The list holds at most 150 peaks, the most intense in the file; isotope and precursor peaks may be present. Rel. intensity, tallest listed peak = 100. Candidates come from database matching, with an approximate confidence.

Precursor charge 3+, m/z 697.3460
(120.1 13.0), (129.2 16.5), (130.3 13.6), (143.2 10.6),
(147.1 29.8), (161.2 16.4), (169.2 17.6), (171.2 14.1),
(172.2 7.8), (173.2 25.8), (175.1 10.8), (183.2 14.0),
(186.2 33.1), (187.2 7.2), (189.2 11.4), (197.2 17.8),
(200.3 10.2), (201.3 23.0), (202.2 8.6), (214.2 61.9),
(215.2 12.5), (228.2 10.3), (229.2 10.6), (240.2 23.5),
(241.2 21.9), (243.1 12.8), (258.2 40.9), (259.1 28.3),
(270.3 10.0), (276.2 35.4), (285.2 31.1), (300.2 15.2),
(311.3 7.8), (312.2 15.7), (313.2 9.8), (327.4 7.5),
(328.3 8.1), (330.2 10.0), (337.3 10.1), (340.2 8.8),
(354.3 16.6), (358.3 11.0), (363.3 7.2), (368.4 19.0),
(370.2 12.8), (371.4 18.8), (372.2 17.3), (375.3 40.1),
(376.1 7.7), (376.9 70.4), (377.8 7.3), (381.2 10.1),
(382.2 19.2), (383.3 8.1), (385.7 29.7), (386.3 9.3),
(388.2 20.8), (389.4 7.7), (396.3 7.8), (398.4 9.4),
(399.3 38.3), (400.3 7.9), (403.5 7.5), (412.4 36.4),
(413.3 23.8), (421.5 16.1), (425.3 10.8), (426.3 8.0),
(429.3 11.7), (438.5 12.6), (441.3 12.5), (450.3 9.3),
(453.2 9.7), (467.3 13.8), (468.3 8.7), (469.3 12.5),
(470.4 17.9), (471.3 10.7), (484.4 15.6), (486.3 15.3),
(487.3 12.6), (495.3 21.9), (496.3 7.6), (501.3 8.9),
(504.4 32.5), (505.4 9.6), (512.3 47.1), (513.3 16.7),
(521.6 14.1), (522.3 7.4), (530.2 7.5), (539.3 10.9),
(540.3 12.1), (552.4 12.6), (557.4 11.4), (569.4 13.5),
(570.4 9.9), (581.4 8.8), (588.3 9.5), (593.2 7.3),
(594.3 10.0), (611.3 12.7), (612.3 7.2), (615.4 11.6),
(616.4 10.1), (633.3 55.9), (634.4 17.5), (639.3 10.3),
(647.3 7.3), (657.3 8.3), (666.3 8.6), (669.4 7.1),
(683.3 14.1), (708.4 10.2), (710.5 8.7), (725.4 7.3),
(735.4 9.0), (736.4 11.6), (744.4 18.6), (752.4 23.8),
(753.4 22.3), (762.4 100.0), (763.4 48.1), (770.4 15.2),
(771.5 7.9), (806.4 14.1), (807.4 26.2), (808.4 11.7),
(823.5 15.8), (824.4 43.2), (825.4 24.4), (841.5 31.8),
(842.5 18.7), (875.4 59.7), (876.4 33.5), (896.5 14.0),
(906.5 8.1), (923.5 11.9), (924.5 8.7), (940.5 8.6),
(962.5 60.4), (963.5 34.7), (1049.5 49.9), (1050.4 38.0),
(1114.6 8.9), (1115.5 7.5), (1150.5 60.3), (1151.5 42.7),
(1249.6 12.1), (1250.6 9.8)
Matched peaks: 129.2 y_1-H2O; 147.1 y_1; 186.2 a_2; 214.2 b_2; 276.2 y_2; 285.2 b_3; 358.3 y_3-NH3; 375.3 y_3; 376.1 y_3 iso1; 381.2 b_4-H2O; 399.3 b_4; 400.3 b_4 iso1; 484.4 a_5; 486.3 y_4-H2O; 495.3 b_5-NH3; 496.3 b_5-NH3 iso1; 504.4 y_4; 505.4 y_4 iso1; 512.3 b_5; 513.3 b_5 iso1; 521.6 b_11^2; 552.4 b_6-NH3; 569.4 b_6; 633.3 y_5; 634.4 y_5 iso1; 666.3 b_7-NH3; 683.3 b_7; 744.4 y_6-H2O; 752.4 b_8-H2O or y_14-H2O^2; 762.4 y_6; 763.4 y_6 iso1; 770.4 b_8; 771.5 b_8 iso1; 823.5 b_9-H2O; 824.4 b_9-NH3; 825.4 b_9-NH3 iso1; 841.5 b_9; 842.5 b_9 iso1; 875.4 y_7; 876.4 y_7 iso1; 940.5 b_10; 962.5 y_8; 963.5 y_8 iso1; 1049.5 y_9; 1050.4 y_9 iso1; 1150.5 y_10; 1151.5 y_10 iso1; 1249.6 y_11; 1250.6 y_11 iso1
Best match: VNANIGNSAVTSSIEEEVEK - 0.99
Formula: C86H144N24O36 | Mass error: -0.6 ppm | Matched intensity: 50% | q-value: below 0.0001 | Measured neutral mass: 2089.016 Da | Order not fixed by the main ion series: V1-N2

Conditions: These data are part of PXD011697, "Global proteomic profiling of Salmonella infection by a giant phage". Conditions of this sample: organism: Salmonella enterica serovar Typhimurium; material: cells; medium: M9CA medium with glucose. Cleaved with trypsin. Data were collected on Orbitrap Fusion Lumos. Fragment masses are of low resolution, good to about 0.5 m/z.